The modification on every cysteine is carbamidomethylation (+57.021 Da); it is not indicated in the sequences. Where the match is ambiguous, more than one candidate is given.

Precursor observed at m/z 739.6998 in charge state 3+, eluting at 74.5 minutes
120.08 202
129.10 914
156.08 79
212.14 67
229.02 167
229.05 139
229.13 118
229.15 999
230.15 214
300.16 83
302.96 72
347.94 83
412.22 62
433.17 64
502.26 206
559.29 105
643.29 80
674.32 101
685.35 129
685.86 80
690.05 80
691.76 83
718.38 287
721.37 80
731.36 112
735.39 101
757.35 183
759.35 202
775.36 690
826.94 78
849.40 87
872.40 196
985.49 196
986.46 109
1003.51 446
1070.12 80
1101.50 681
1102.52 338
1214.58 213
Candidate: KTPSSEELGGDIPGKEFDTPL
Confidence: 0.90
Other contenders: none found
Chemical formula: C97H153N23O36 | Theoretical neutral mass: 2216.0849 Da | Bond coverage: 6 of 20 | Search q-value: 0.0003 | Species: Homo sapiens
Identified fragments: [(229.15, "y2"), (1003.51, "y9"), (502.26, "y9++"), (230.15, "b2"), (759.35, "b7"), (986.46, "b10"), (1101.50, "b11"), (1214.58, "b12"), (985.49, "y9-H2O"), (721.37, "y14-NH3++"), (212.14, "b2-H2O"), (412.22, "int PGKE"), (559.29, "int PGKEF"), (643.29, "int PSSEEL"), (120.08, "imm F")]

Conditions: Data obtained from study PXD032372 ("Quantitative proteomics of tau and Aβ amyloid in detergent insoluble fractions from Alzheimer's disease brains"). Taxon: Homo sapiens. Sample details: material: frontal cortex; clinical group: Alzheimer's disease. Proteins were digested with Lys-N. Acquired on Orbitrap Eclipse with HCD.